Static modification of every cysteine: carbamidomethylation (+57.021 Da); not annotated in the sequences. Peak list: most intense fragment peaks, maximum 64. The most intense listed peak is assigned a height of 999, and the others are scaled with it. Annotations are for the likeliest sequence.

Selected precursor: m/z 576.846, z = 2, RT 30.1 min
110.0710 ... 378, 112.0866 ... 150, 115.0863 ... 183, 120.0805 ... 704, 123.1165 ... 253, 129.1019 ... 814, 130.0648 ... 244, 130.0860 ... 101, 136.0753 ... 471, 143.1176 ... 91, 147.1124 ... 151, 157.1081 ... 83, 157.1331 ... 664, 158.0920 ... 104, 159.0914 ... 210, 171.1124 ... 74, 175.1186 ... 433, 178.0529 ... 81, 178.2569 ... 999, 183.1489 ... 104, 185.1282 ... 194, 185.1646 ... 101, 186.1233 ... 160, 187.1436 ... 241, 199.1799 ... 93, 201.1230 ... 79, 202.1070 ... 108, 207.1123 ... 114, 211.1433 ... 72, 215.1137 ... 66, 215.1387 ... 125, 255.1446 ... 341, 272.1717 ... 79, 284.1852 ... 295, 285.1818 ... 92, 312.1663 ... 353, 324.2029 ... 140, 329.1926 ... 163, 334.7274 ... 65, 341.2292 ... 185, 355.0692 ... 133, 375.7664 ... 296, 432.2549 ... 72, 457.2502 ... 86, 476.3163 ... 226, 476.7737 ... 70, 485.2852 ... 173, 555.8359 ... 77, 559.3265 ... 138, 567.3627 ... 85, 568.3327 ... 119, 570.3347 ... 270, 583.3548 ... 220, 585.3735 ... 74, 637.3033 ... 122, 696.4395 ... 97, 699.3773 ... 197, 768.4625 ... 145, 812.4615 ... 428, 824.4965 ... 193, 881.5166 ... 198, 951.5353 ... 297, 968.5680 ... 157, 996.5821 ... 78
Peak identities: {"a2+": 157.1331, "y1+": 175.1186, "y7+": 812.4615, "y3-NH3+": 312.1663, "y2-NH3+": 255.1446, "y8-NH3+": 951.5353, "y5+": 570.3347, "b5+": 583.3548, "b8+": 881.5166, "y6+": 699.3773, "b2+": 185.1282, "b7+": 824.4965, "b3+": 341.2292, "y3+": 329.1926, "y8+": 968.5680, "imm. R-NH3": 112.0866, "b3-NH3+": 324.2029, "precursor-NH3++": 568.3327, "y1-NH3+": 158.0920, "b6+": 696.4395, "y4+": 457.2502, "y1-H2O+": 157.1081, "y2+": 272.1717, "b8-H2O++": 432.2549}
Suggested sequence: AIRLELQGPR
Estimated probability: 0.99
Mods: none
Formula: C50H89N17O14
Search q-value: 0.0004
Taxon: Homo sapiens
Measured neutral mass: 1151.677 Da

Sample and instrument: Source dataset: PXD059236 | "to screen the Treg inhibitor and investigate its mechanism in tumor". Biological source: Homo sapiens. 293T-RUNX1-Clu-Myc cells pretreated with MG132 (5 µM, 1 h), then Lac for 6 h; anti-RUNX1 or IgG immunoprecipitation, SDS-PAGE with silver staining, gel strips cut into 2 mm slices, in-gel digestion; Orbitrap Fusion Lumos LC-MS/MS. The sample: strain: HEK293T expressing RUNX1-Clu-Myc; genotype: overexpression of RUNX1-Clu-Myc; treatment: MG132 then Lanatoside C; dose: MG132 5 µM; time: MG132 1 h, then Lanatoside C 6 h. Proteolytic enzyme: trypsin. The measurements used Orbitrap Fusion Lumos as the mass spectrometer and HCD for fragmentation.